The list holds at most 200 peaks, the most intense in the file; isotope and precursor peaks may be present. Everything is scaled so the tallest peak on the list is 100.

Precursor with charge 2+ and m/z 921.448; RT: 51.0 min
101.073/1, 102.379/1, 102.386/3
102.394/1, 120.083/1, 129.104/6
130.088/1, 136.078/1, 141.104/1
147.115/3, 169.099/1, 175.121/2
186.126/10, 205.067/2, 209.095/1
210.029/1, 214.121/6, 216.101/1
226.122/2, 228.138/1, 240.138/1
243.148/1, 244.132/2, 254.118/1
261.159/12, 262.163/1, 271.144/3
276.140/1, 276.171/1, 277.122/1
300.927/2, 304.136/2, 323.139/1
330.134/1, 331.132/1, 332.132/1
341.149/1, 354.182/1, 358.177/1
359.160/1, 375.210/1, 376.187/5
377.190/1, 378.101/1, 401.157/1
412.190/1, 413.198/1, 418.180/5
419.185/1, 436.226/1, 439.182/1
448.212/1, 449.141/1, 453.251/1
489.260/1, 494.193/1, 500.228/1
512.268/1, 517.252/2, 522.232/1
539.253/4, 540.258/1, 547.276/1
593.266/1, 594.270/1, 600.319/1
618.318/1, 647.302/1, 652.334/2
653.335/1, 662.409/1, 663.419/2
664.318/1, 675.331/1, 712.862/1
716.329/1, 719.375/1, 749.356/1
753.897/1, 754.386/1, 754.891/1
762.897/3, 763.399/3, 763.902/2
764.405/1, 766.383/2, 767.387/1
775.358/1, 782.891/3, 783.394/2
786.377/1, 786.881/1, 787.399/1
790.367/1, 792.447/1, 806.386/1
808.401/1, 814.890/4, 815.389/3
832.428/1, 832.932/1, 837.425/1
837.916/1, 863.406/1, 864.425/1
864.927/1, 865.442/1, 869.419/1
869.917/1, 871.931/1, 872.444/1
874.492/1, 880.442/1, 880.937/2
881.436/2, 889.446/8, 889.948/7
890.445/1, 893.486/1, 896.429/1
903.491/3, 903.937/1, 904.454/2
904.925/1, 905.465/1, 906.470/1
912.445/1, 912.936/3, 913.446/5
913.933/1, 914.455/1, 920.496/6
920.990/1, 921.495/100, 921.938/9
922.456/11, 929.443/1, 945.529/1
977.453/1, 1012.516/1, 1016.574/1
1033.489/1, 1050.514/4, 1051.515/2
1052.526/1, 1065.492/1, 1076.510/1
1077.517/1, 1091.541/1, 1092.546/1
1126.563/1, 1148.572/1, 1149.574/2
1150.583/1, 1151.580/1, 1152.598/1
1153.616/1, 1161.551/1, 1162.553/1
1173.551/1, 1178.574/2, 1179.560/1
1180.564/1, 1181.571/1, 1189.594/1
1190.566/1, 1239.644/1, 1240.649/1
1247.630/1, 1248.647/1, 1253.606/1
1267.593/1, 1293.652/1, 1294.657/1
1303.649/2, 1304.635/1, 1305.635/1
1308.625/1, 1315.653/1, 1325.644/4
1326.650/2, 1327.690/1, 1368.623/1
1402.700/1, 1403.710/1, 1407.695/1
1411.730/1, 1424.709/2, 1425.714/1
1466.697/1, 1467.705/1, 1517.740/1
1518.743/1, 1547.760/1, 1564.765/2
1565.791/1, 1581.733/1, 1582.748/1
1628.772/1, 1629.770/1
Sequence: NVGM(+15.99)VFQHFNLYDNK
Probability correct: 0.99
Mods: oxidation on M4
Chemical formula: C83H120N22O24S
Intensity explained: 45%
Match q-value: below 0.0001
Measured neutral mass: 1840.881 Da
Order not fixed by the main ion series: none
Peak labels: 261.16 [y2], 186.13 [a2], 889.45 [precursor-CH4SO++], 889.95 [precursor-CH4SO++ M+1], 129.10 [y1-H2O], 214.12 [b2], 913.45 [y7], 376.19 [y3], 418.18 [b4], 814.89 [y13++], 539.25 [y4], 1050.51 [y8], 1325.64 [y10], 815.39 [y13++ M+1], 271.14 [b3], 782.89 [y13-CH4SO++], 147.12 [y1], 912.94 [precursor-NH3++], 766.38 [y6], 783.39 [y13-CH4SO++ M+1], 652.33 [y5], 304.14 [int. VGM(+15.99)], 1326.65 [y10 M+1], 244.13 [y2-NH3], 1051.52 [y8 M+1], 1178.57 [y9], 1303.65 [b11], 205.07 [int. GM(+15.99)], 517.25 [b5], 1424.71 [y11], 1564.77 [y13-CH4SO], 1190.57 [b10], 1161.55 [y9-NH3], 1581.73 [b13], 136.08 [immonium Y], 354.18 [b4-CH4SO], 120.08 [immonium F], 1517.74 [b13-CH4SO], 1239.64 [b11-CH4SO], 914.46 [y7 M+1], 864.43 [y14++], 130.09 [y1-NH3], 1582.75 [b13 M+1], 1466.70 [b12], 1033.49 [y8-NH3], 1425.71 [y11 M+1], 786.38 [y12++], 359.16 [y3-NH3], 1628.77 [y13], 1076.51 [b9], 929.44 [b8], 453.25 [b5-CH4SO], 912.45 [precursor-H2O++], 890.45 [precursor-CH4SO++ M+2], 540.26 [y4 M+1], 276.14 [int. FQ], 1402.70 [b12-CH4SO], 1162.55 [a10], 832.43 [y14-CH4SO++], 401.16 [b4-NH3], 262.16 [y2 M+1], 664.32 [b6], 228.14 [int. NL], 767.39 [y6 M+1], 832.93 [y14-CH4SO++ M+1], 375.21 [int. VFQ], 864.93 [y14++ M+1], 600.32 [b6-CH4SO], 786.88 [y12++ M+1], 1629.77 [y13 M+1], 712.86 [y11++], 413.20 [int. FQH], 865.44 [b8-CH4SO], 1403.71 [b12-CH4SO M+1], 1052.53 [y8 M+2], 1308.63 [y10-NH3], 1126.56 [b10-CH4SO], 1518.74 [b13-CH4SO M+1], 1012.52 [b9-CH4SO], 500.23 [b5-NH3], 419.19 [b4 M+1], 749.36 [y6-NH3], 358.18 [y3-H2O], 512.27 [int. VFQH], 896.43 [y7-NH3], 1467.71 [b12 M+1], 243.15 [a3], 254.12 [b3-NH3], 775.36 [b7-NH3], 653.34 [y5 M+1], 1407.70 [y11-NH3], 101.07 [immonium Q], 1077.52 [b9 M+1], 377.19 [y3 M+1], 1240.65 [b11-CH4SO M+1]

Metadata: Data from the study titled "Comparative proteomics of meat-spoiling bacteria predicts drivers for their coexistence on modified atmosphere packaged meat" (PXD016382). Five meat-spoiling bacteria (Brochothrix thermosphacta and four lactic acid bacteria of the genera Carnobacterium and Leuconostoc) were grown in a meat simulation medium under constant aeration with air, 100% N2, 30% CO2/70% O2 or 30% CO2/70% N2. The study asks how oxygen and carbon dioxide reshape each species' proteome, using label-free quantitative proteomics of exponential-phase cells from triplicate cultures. The proteins underwent trypsin digestion. Data were collected with HCD fragmentation on Q Exactive HF-X.